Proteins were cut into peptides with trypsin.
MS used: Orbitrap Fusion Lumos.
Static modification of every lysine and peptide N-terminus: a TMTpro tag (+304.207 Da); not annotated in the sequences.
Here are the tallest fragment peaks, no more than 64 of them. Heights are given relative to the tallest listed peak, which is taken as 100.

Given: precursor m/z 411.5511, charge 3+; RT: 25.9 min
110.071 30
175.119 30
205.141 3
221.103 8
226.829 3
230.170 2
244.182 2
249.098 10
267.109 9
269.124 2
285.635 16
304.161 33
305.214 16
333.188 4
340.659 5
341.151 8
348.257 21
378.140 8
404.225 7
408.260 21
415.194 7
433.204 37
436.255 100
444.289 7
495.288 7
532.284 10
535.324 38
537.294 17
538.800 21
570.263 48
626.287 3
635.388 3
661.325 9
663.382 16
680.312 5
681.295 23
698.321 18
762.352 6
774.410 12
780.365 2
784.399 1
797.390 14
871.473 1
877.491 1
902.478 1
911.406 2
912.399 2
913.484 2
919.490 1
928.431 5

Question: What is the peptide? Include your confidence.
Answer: {"MVQHEER": "99%"}

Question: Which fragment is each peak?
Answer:
436.255  b1
570.263  y4
535.324  b2
433.204  y3
304.161  y2
110.071  imm(H)
175.119  y1
681.295  y5-17
408.260  a1
698.321  y5
663.382  b3
285.635  y4^2+
305.214  tag ion
797.390  y6
249.098  internal-HE-18
267.109  internal-HE
341.151  y5-17^2+
415.194  y3-18
680.312  y5-18
340.659  y5-18^2+
635.388  a3
780.365  y6-17

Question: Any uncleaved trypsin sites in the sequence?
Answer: The peptide contains none.

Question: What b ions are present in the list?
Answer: b1, b2 and b3.

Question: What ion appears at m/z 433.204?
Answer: Ion: y3. m/z: 433.204. Corresponds to the last 3 residues (EER), charge 1+.